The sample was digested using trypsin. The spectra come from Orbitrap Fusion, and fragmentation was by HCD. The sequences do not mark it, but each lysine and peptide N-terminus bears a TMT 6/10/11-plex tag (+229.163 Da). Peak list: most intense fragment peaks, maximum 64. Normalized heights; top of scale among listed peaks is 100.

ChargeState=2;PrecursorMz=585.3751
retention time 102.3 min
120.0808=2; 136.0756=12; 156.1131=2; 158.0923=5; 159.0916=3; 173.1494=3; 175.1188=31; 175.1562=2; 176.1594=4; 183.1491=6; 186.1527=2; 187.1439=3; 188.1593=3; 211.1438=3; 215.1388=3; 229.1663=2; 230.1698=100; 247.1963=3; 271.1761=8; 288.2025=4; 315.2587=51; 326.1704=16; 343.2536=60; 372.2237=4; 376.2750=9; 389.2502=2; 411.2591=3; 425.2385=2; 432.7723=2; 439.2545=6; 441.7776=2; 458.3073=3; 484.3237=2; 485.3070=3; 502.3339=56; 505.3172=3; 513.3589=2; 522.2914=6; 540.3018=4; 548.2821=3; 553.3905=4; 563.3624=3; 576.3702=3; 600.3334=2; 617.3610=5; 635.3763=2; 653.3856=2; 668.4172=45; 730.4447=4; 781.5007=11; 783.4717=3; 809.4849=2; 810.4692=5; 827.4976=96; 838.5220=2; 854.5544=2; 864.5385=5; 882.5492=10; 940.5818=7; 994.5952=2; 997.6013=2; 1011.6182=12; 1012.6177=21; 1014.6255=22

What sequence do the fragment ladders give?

At charge 2+, a precursor m/z of 585.3751 gives a neutral mass of 1168.736 Da.

Reading from the C-terminal end, the y series starts at water plus a proton (19.018):
y1 175.1188: +156.1010 = R
y2 288.2025: +113.0837 = L/I
y3 389.2502: +101.0477 = T
y4 502.3339: +113.0837 = L/I
y5 617.3610: +115.0271 = D
y6 730.4447: +113.0837 = L/I
y7 827.4976: +97.0529 = P
From the last y ion to the whole peptide (MH+): 342.25 = L/I with the terminal +229.16

b series, N-terminal end first, starting from the mass of a proton (1.007):
b1 343.2536: +342.2463 = L/I with the terminal +229.16
b3 553.3905: +210.1369 = maybe L/I + P; order not shown
b4 668.4172: +115.0267 = D
b5 781.5007: +113.0835 = L/I
b6 882.5492: +101.0485 = T
From the last b ion up to MH+ less water: 269.18 = maybe L/I + R; order not shown

This spectrum was matched to IPLDLTLR, which has a computed mass of 1168.738 Da. These steps cannot tell L from I.

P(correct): 0.99
Ion assignments: y1-NH3 (158.0923), y1 (175.1188), int(PL-CO) (183.1491), int(LT-CO) (187.1439), int(PL) (211.1438), int(LT) (215.1388), cleaved tag (230.1698), y2-NH3 (271.1761), y2 (288.2025), a1 (315.2587), int(PLD) (326.1704), b1 (343.2536), y3-NH3 (372.2237), y3 (389.2502), int(PLDL) (439.2545), y4-H2O (484.3237), y4-NH3 (485.3070), y4 (502.3339), int(PLDLT) (540.3018), b3 (553.3905), prec-H2O^2 (576.3702), y5-NH3 (600.3334), y5 (617.3610), int(PLDLTL) (653.3856), b4 (668.4172), y6 (730.4447), b5 (781.5007), y7-H2O (809.4849), y7-NH3 (810.4692), y7 (827.4976), a6 (854.5544), b6-H2O (864.5385), b6 (882.5492)